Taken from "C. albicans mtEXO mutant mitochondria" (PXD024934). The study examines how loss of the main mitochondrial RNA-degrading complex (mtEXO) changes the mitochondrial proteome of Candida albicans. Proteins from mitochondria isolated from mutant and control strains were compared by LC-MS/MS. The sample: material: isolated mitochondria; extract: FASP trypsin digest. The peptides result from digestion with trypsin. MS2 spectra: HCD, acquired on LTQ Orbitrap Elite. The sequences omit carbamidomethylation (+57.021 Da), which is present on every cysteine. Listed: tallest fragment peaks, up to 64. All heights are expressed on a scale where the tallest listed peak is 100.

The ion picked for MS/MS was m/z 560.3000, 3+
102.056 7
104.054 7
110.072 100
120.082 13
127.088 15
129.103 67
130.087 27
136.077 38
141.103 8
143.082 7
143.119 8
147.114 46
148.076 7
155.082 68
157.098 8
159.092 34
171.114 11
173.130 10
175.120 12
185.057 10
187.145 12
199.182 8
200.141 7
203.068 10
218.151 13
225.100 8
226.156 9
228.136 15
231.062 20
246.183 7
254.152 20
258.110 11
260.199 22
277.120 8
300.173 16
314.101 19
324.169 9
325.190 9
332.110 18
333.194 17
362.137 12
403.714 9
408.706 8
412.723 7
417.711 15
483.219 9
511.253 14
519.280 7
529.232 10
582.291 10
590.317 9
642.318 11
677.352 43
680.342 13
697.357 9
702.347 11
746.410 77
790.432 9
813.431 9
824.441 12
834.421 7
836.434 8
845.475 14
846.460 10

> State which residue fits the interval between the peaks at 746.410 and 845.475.
A difference of 99.065 is observed; it matches valine (V), residue mass 99.068.

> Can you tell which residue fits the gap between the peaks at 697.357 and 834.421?
Observed difference: 137.064. Matching residue: histidine (H). Residue mass: 137.059.

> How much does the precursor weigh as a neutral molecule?
1677.878 Da, which is the difference m/z − 1.00728 multiplied by 3.

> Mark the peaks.
  110.07 imm H
  746.41 y7
  155.08 b2
  129.10 y1-H2O
  147.11 y1
  130.09 y1-NH3
  254.15 b3
  417.71 b9 2+
  127.09 a2
  228.14 int(GVA)
  511.25 b6
  845.48 y8
  171.11 int(VA)
  258.11 int(AAD)
  325.19 b4
  324.17 int(VSH)
  226.16 a3
  697.36 b8
  225.10 int(SH)
  143.12 int(VA-CO)
  408.71 b9-H2O 2+
  157.10 int(GV)
  143.08 int(AA)
  834.42 b9
  246.18 y2

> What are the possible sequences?
  PGVAADVSHVPTNSTVK [very high]

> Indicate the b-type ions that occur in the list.
b2, b3, b4, b6, b8 and b9.

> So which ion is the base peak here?
The peak at m/z 110.072 is the ion imm H, which here means the immonium ion of histidine.

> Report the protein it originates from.
Malate dehydrogenase (MDH1-1, Q5AMP4), residues 55 to 71.